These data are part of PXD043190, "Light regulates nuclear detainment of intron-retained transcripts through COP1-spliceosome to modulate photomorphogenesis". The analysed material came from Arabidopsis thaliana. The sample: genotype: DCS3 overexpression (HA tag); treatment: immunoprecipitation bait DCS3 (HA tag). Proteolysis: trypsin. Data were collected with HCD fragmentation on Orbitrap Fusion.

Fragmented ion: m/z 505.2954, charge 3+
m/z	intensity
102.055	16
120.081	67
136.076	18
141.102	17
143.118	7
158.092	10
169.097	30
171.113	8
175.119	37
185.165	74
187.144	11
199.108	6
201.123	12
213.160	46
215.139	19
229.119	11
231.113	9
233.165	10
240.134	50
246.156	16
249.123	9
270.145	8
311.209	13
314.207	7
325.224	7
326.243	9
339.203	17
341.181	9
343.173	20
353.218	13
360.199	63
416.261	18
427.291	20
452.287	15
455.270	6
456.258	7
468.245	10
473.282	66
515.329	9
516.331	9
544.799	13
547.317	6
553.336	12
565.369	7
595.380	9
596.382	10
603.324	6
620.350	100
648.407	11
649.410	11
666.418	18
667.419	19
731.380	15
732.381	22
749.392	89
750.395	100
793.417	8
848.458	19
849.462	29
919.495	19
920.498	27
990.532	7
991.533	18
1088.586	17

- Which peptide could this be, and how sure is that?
  LVLTPAAVEFLNAR (99%)

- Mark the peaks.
  immonium E	102.06
immonium F	120.08
int(PA-28)	141.10
int(AV-28)	143.12
y1-17	158.09
int(PA)	169.10
int(AV)	171.11
y1	175.12
a2	185.17
int(LT-28)	187.14
int(TP)	199.11
int(VE-28)	201.12
b2	213.16
int(LT)	215.14
int(VE)	229.12
int(PAA)	240.13
y2	246.16
int(TPA)	270.15
int(VLT)	314.21
b3	326.24
int(PAAV)	339.20
int(TPAA)	341.18
y3-17	343.17
y3	360.20
b4	427.29
y4-18	455.27
y4-17	456.26
int(PAAVE)	468.25
y4	473.28
b6	595.38
y5-17	603.32
y5	620.35
b7-18	648.41
b7	666.42
y6-18	731.38
y6	749.39
y7	848.46
y8	919.50
y9	990.53